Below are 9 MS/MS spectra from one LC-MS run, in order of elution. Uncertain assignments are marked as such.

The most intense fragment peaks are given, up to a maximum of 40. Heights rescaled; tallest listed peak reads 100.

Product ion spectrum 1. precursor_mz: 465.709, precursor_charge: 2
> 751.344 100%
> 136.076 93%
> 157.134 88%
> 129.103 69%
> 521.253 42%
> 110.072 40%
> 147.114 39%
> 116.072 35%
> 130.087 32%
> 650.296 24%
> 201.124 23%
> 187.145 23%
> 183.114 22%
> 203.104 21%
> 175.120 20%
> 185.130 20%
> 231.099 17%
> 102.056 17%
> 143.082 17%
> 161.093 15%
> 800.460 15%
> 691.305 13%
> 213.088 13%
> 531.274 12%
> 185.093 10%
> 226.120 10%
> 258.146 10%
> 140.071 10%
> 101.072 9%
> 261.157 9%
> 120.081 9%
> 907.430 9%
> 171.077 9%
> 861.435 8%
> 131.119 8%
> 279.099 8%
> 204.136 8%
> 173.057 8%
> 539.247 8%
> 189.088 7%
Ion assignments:
- 147.114: y1+ +K
- 204.136: y2+ +G
- 173.057: b2+ +DG
- 129.103: y1-H2O+
- 130.087: y1-NH3+
- 110.072: H immonium
Rank 1: DGGSWSHGK (uncertain)

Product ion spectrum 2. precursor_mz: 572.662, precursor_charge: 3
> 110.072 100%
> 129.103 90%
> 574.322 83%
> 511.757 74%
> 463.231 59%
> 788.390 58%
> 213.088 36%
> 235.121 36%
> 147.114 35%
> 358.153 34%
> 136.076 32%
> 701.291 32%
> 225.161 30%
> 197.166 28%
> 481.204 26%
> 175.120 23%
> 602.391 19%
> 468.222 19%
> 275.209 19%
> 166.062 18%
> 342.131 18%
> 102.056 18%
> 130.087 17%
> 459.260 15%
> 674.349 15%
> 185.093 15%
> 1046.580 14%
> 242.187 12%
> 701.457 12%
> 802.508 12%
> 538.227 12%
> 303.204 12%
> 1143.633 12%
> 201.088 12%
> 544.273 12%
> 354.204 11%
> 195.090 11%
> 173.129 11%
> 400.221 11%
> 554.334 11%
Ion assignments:
- 147.114: y1+ +K
- 275.209: y2+ +K
- 602.391: y5+ +DVL
- 701.457: y6+ +V
- 802.508: y7+ +T
- 1046.580: y9+ +DE
- 1143.633: y10+ +P
- 459.260: b5+
- 129.103: y1-H2O+
- 130.087: y1-NH3+
- 554.334: b6-H2O+
- 102.056: E immonium
Rank 1: KTGTALPDETVDVLKK as its M+1 isotope (probable)

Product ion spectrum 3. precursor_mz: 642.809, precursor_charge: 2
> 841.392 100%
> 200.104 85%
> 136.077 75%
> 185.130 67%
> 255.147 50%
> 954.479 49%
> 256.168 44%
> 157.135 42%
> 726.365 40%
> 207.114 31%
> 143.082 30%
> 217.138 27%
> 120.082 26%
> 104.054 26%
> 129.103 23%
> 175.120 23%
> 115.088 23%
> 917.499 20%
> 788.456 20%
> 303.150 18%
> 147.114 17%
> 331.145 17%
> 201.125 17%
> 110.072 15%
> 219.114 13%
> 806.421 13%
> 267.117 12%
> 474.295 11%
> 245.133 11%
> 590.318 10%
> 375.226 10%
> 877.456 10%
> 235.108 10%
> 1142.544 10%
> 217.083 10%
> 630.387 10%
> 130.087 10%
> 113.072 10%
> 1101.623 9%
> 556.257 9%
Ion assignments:
- 175.120: y1+ +R
- 556.257: y4+ +SMY
- 726.365: y6+ +GL
- 841.392: y7+ +N[Deamidated]
- 954.479: y8+ +I
- 1142.544: y10+ +GM
- 143.082: b2+ +AA
- 200.104: b3+ +G
- 331.145: b4+ +M
- 115.088: a2+
- 303.150: a4+
- 201.125: internal LS
- 217.138: internal MI-CO
- 245.133: internal MI
- 104.054: M immonium
- 136.077: Y immonium
Rank 1: AAGMIN[Deamidated]GLSMYR (secure)

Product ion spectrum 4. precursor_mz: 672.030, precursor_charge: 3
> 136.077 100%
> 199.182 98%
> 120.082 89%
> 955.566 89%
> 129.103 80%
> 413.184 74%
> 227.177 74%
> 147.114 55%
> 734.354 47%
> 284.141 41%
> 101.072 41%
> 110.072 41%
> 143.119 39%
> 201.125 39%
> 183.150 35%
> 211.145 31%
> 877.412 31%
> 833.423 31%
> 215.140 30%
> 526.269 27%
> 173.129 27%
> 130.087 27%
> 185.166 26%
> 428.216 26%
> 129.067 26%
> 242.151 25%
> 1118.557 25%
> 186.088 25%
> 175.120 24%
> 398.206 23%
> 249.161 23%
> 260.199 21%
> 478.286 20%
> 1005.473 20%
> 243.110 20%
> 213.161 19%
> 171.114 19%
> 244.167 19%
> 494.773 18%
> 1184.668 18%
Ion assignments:
- 147.114: y1+ +K
- 955.566: y8+
- 478.286: y8++
- 1184.668: y10+ +TQ
- 129.067: b2+ +AG
- 243.110: b3+ +N
- 129.103: y1-H2O+
- 130.087: y1-NH3+
- 101.072: a2+
Rank 1: AGNSLADSLTQPLNDQLKK as its M+1 isotope (probable)

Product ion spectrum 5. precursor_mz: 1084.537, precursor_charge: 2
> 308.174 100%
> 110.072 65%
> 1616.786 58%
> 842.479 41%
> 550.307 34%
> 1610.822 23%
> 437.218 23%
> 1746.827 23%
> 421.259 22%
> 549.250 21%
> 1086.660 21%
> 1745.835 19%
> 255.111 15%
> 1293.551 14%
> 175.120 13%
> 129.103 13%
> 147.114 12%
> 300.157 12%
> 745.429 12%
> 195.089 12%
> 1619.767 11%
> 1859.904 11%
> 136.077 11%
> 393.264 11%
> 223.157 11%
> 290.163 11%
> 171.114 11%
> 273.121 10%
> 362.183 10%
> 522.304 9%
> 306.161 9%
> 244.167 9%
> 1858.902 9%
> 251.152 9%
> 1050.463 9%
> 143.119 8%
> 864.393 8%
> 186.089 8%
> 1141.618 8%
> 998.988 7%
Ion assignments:
- 175.120: y1+ +R
- 306.161: y2+ +M
- 549.250: y4+ +NE
- 864.393: y7+ +SLD
- 1050.463: y8+ +W
- 1293.551: y10+ +NE
- 1616.786: y13+ +PLI
- 1745.835: y14+ +E
- 1858.902: y15+ +I
- 171.114: b2+ +IG
- 308.174: b3+ +H
- 421.259: b4+ +I
- 550.307: b5+ +E
- 290.163: b3-H2O+
- 143.119: a2+
- 393.264: a4+
- 522.304: a5+
- 195.089: internal GH
- 223.157: internal HI-CO
- 251.152: internal HI
- 437.218: internal GHIE
- 110.072: H immonium
- 1746.827: y14+ iso1
- 1859.904: y15+ iso1
Rank 1: IGHIEPLINEWSLDNEMR as its M+2 isotope (probable)

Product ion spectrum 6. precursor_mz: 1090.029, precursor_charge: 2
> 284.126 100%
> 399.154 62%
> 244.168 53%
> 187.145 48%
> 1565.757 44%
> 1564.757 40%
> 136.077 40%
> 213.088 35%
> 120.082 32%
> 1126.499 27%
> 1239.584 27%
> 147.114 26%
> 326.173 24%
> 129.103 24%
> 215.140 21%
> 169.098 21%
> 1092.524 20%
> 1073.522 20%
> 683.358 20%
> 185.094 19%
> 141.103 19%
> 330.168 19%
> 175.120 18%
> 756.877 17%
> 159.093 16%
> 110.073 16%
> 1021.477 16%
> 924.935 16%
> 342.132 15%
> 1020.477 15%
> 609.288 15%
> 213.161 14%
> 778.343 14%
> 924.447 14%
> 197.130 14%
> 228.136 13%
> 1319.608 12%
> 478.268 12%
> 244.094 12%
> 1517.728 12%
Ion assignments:
- 147.114: y1+ +K
- 244.168: y2+ +P
- 1126.499: y10+
- 1239.584: y11+ +L
- 1564.757: y14+ +PDI
- 924.447: y17++ +PAD
- 215.140: b2+ +TI
- 330.168: b3+ +D
- 129.103: y1-H2O+
- 197.130: b2-H2O+
- 187.145: a2+
- 284.126: internal DPA
- 326.173: internal IDP
- 399.154: internal DPAD
- 609.288: internal PADPDI
- 120.082: F immonium
- 1565.757: y14+ iso1
Rank 1: TIDPADPDILFC[Carbamidomethyl]C[Carbamidomethyl]AGSSIPK as its M+2 isotope (probable)

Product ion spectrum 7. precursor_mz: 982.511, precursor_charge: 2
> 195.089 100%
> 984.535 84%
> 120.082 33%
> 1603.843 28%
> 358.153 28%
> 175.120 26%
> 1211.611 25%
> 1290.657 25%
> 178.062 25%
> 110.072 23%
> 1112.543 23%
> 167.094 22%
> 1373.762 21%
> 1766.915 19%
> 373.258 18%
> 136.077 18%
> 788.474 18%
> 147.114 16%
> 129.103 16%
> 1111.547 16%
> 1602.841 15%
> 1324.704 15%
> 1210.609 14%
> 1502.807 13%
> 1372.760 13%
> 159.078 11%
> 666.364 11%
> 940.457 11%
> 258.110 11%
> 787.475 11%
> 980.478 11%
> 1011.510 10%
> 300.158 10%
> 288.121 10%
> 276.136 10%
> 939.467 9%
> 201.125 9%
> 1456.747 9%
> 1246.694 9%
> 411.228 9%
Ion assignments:
- 147.114: y1+ +K
- 1290.657: y11+
- 300.158: b3+ +ADI
- 1211.611: b11+
- 129.103: y1-H2O+
- 159.078: a2+
- 120.082: F immonium
Rank 1: ADIFQVPETLPQEVLDK with a sodium ion in place of a proton (+21.982 Da) (unlocalised) (outside chance)

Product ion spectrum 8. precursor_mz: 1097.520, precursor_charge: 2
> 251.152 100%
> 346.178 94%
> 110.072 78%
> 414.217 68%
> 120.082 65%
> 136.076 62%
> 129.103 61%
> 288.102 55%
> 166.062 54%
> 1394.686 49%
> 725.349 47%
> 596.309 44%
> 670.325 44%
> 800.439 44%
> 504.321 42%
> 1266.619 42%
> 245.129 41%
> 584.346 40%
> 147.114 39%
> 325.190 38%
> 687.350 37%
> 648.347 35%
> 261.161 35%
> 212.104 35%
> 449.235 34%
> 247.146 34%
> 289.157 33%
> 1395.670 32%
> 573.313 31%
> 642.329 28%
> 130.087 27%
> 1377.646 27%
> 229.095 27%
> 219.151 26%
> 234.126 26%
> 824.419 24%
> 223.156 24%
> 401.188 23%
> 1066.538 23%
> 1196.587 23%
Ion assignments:
- 147.114: y1+ +K
- 504.321: y4+ +PFI
- 251.152: b2+ +IH
- 414.217: b3+ +Y
- 129.103: y1-H2O+
- 130.087: y1-NH3+
- 223.156: a2+
- 346.178: internal TPF
- 110.072: H immonium
- 120.082: F immonium
- 136.076: Y immonium
Rank 1: IHYWEDVYGFDYTPFIK as its M+1 isotope (uncertain)

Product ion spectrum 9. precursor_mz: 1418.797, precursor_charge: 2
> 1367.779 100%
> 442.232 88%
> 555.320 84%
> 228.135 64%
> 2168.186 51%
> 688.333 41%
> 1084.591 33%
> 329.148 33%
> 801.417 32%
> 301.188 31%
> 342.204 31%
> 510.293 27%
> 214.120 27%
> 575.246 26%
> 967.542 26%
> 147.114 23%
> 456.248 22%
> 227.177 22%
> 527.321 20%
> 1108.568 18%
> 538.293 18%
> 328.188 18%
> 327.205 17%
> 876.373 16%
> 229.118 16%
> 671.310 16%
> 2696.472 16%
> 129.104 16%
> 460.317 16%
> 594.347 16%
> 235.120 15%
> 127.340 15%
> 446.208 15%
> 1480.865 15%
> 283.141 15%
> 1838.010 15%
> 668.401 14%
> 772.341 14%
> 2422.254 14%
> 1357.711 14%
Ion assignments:
- 147.114: y1+ +K
- 460.317: y4+ +SLI
- 1367.779: y12+
- 1480.865: y13+ +I
- 2168.186: y19+
- 1084.591: y19++
- 228.135: b2+ +IN
- 327.205: b3+ +V
- 442.232: b4+ +D
- 555.320: b5+ +L
- 668.401: b6+ +I
- 129.104: y1-H2O+
- 538.293: b5-NH3+
- 527.321: a5+
- 214.120: internal NV
- 227.177: internal LI
- 229.118: internal DL
- 235.120: internal PH
- 283.141: internal PAN
- 328.188: internal VDL
- 329.148: internal NVD
- 342.204: internal DLI
- 446.208: internal PANY
- 575.246: internal PANYE
- 594.347: internal PHVFI
- 688.333: internal PANYEL
Rank 1: INVDLIPANYELIPHVFIAQDSLIK as its M+1 isotope (probable)

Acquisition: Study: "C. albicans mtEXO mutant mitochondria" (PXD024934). The sample comes from Candida albicans. Sample details: material: isolated mitochondria; extract: FASP trypsin digest. The digesting enzyme was trypsin. Instrument used: LTQ Orbitrap Elite. Fragmentation used: HCD.